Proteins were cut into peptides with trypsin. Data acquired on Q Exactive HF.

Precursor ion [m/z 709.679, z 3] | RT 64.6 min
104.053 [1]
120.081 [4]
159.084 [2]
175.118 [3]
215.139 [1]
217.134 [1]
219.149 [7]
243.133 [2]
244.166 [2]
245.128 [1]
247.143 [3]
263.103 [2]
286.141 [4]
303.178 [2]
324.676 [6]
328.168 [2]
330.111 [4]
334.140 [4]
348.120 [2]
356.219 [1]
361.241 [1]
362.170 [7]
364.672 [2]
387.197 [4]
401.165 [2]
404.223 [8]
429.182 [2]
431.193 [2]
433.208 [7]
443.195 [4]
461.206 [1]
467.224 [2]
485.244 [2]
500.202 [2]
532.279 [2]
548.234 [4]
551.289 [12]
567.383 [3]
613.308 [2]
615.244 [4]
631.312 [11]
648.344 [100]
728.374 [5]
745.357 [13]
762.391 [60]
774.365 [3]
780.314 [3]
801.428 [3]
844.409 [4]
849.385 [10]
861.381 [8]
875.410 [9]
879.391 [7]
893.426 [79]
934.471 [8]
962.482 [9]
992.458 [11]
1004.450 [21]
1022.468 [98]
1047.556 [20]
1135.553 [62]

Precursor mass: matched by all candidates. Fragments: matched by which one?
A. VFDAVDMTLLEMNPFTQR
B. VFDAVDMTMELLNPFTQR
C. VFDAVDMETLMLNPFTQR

VFDAVDMTLLEMNPFTQR, candidate A.

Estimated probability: 99%
Peak labels: imm(M) (104.05), imm(F) (120.08), y1 (175.12), internal TL (215.14), internal PF-CO (217.13), a2 (219.15), internal LE (243.13), internal PF (245.13), b2 (247.14), internal FD (263.10), internal DAV (286.14), y2 (303.18), y5^2 (324.68), internal DMT-H2O (330.11), internal FDA (334.14), internal DMT (348.12), internal LLE (356.22), b3 (362.17), y3-NH3 (387.20), internal DAVD (401.17), y3 (404.22), b4 (433.21), internal DMTL (461.21), b5 (532.28), y4 (551.29), y5-NH3 (631.31), y5 (648.34), y6-NH3 (745.36), y6 (762.39), b8-H2O (861.38), y7-H2O (875.41), b8 (879.39), y7 (893.43), b9 (992.46), y8-H2O (1004.45), y8 (1022.47), y9 (1135.55)